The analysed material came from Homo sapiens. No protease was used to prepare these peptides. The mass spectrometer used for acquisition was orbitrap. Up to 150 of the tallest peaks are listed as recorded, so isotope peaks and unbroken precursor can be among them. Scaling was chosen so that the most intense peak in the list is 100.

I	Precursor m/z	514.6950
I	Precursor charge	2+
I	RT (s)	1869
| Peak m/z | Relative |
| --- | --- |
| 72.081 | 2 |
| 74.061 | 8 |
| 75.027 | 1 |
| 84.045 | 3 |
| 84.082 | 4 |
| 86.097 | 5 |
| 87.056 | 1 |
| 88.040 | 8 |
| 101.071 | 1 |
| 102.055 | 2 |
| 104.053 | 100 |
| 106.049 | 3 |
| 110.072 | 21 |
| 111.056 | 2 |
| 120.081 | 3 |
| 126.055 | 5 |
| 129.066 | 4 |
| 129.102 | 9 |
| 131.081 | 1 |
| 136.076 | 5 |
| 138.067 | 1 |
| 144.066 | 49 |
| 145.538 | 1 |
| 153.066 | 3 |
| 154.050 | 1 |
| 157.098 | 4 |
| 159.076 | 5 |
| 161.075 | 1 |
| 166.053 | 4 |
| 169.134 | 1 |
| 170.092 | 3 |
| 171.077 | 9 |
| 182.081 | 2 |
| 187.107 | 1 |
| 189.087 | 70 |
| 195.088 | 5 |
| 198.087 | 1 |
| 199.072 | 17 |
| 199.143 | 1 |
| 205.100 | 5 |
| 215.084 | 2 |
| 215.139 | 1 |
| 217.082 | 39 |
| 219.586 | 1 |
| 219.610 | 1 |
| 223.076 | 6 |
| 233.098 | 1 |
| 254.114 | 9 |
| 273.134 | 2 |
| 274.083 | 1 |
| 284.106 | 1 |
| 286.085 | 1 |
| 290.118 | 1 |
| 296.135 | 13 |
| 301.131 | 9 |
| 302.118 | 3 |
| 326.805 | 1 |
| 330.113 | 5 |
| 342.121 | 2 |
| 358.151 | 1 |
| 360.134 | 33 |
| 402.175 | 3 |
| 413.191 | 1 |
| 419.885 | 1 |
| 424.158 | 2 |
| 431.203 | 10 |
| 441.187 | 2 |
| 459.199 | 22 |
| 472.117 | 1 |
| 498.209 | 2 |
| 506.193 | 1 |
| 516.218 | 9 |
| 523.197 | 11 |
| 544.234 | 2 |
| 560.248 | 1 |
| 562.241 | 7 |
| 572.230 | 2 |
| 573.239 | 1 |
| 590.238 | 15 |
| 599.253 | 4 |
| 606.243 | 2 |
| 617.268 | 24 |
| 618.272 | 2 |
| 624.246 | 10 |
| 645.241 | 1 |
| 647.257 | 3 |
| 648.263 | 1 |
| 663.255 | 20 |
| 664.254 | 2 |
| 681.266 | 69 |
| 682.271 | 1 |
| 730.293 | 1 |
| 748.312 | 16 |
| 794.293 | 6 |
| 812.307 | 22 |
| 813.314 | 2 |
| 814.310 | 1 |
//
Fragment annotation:
y1 +M[+15.9949]: 166.053
y2 +G: 223.076
y3 +H: 360.134
y4 +Y: 523.197
y5 +T: 624.246
y6 +G: 681.266
y7 +M: 812.307
b2 +DT: 217.082
b5 +MGT: 506.193
y1-CH4SO: 102.055
y2-CH4SO: 159.076
y3-CH4SO: 296.135
y3-H2O: 342.121
y4-CH4SO: 459.199
y5-CH4SO: 560.248
y6-CH4SO: 617.268
y6-H2O: 663.255
y7-CH4SO: 748.312
y7-H2O: 794.293
b2-H2O: 199.072
b3-H2O: 330.113
a1: 88.040
a2: 189.087
internal-HG: 195.088
internal-TM-CO: 205.100
internal-TM-H2O: 215.084
internal-TM: 233.098
internal-YH-CO: 273.134
internal-TMG: 290.118
internal-YH: 301.131
internal-YHG: 358.151
internal-TYH: 402.175
imm T: 74.061
imm M: 104.053
imm H: 110.072
imm Y: 136.076
y6-CH4SO 13C: 618.272
y6-H2O 13C: 664.254
y6 13C: 682.271
y7 13C: 813.314
y7 13C2: 814.310
Best hit: DTMGTYHGM[+15.9949]
How sure: 0.99
Close rivals: nothing close
Calculated mass: 1027.3739 Da; Error: +1.5 ppm; Intensity explained: 74%; Bond coverage: 7 of 8; Protein's organism: Homo sapiens; Measured neutral mass: 1027.375 Da; Order taken from the database: D1-T2